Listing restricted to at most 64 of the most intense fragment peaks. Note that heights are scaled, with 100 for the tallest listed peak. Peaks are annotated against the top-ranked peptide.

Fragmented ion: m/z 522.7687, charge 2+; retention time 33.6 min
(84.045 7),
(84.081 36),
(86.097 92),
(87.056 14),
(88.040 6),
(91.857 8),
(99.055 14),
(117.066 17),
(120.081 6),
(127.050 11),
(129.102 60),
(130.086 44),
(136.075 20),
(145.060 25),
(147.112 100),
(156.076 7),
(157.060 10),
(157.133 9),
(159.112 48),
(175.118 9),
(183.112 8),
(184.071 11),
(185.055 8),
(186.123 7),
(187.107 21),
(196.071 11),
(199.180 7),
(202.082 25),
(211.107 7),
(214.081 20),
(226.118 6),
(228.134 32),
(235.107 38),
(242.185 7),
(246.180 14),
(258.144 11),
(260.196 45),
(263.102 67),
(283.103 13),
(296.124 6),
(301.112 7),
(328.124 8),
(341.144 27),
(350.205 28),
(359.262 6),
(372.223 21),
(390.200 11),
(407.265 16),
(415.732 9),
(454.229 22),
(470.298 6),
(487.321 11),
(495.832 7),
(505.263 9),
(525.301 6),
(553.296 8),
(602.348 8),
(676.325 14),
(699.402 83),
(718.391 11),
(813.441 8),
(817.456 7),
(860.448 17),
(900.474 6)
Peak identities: 84.05 Q-NH3 immonium, 84.08 K-NH3 immonium, 86.10 L/I immonium, 87.06 N immonium, 88.04 D immonium, 117.07 a2, 127.05 b2-H2O, 129.10 y1-H2O, 130.09 y1-NH3, 145.06 b2, 147.11 y1, 214.08 b3-H2O, 246.18 y2, 328.12 b4-H2O, 341.14 internal PDQ, 350.21 y6^2, 359.26 y3, 454.23 internal PDQL, 470.30 y4-NH3, 487.32 y4, 553.30 internal PDQLV, 602.35 y5, 699.40 y6, 813.44 y7, 900.47 y8
Potential peptides:
1) GSSNPDQLVK	confident, 99%
Mods: none; Explained intensity: 53%; Protein match: Casein kinase II subunit alpha' (CKA2, P19454); Location: 246-255; Protein's organism: Saccharomyces cerevisiae; Observed mass: 1043.523 Da

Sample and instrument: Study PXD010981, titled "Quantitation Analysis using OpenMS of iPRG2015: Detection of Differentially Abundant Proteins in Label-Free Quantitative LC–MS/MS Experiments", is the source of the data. The sample analysed here came from Saccharomyces cerevisiae. Benchmark study testing how statistical analysis affects the detection of differentially abundant proteins in label-free LC-MS/MS. Four samples with a constant yeast tryptic digest background were spiked with six proteins at different known amounts, and each sample was analysed in three acquisitions. This project holds the OpenMS analysis exported to mzTab. Yeast tryptic digest (200 ng) spiked with six protein digests; reduced, iodoacetamide-alkylated, trypsin digested; 110 min C18 nanoLC gradient on Easy-nLC 1000; Q Exactive DDA top-10 HCD, profile mode. Conditions of this sample: strain: S288c (ATCC 204508); material: tryptic digest of whole cells with spiked-in protein digests; spike-in mixture: sample 1. Proteolysis was carried out with trypsin. Mass spectrometer Q Exactive, fragmentation HCD.